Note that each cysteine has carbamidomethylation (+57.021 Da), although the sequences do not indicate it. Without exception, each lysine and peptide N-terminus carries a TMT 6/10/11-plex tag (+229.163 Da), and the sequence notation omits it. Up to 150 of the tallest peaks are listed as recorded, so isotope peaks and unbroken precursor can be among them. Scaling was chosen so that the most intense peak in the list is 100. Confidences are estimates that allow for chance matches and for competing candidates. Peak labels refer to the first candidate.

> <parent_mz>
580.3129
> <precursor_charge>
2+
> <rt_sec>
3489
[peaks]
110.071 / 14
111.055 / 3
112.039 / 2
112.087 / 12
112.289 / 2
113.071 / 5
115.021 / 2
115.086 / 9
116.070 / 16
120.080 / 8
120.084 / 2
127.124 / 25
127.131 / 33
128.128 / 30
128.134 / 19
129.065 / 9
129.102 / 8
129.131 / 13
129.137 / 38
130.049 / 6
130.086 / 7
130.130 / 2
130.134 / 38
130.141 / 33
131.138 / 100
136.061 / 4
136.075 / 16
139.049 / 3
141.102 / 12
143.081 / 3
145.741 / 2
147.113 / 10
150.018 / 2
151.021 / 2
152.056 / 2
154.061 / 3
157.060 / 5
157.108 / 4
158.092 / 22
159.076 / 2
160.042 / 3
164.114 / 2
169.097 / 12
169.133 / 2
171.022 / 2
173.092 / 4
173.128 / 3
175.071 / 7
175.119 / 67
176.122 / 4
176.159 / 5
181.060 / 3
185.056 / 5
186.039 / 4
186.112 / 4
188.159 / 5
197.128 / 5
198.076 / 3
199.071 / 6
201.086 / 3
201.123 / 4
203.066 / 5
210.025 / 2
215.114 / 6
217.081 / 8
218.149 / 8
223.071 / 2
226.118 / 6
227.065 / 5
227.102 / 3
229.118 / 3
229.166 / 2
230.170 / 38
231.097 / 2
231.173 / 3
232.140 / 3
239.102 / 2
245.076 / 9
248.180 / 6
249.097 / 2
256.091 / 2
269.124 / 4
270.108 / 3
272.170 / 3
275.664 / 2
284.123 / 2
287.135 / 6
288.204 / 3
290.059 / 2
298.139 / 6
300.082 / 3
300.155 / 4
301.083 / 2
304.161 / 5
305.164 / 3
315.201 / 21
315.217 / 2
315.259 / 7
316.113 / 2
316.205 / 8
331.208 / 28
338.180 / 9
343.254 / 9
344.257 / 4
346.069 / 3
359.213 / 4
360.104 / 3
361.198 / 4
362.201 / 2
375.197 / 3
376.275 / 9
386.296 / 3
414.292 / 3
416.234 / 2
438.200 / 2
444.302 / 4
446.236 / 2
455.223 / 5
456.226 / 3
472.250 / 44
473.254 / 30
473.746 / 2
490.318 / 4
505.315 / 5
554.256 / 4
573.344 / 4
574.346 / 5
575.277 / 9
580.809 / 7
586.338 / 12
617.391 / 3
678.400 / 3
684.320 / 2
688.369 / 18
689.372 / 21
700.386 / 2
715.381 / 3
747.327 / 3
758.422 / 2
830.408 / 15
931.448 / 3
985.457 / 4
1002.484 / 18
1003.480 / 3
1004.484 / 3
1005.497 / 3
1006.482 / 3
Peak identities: 175.119 = y1 +R, 304.161 = y2 +E, 375.197 = y3 +A, 472.250 = y4 +P, 343.254 = b1 +L, 444.302 = b2 +T, 573.344 = b3 +E, 688.369 = b4 +D, 157.108 = y1-H2O, 158.092 = y1-NH3, 287.135 = y2-NH3, 455.223 = y4-NH3, 315.259 = a1, 284.123 = internal DPA, 298.139 = internal PAE, 112.087 = immonium R-NH3, 230.170 = cleaved tag, 127.124 = tag reporter, 127.131 = tag reporter, 128.128 = tag reporter, 128.134 = tag reporter, 129.131 = tag reporter, 129.137 = tag reporter, 130.130 = tag reporter, 130.134 = tag reporter, 130.141 = tag reporter, 131.138 = tag reporter, 176.122 = y1 13C, 231.173 = cleaved tag 13C, 344.257 = b1 13C, 473.254 = y4 13C
Suggested sequence: LTEDPAER
Confidence: 0.99
Modified residues: only the fixed ones; Calculated mass: 1158.6084 Da; Mass error: +2.5 ppm; Matched intensity: 51%; Backbone bonds with an ion: 7 of 7; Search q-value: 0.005; Measured neutral mass: 1158.611 Da; Residues the ladder does not order: none

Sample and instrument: Organism of origin: Homo sapiens. Sample details: strain: MIA PaCa-2; material: cells. The peptides result from digestion with trypsin. Spectra were acquired on Q Exactive.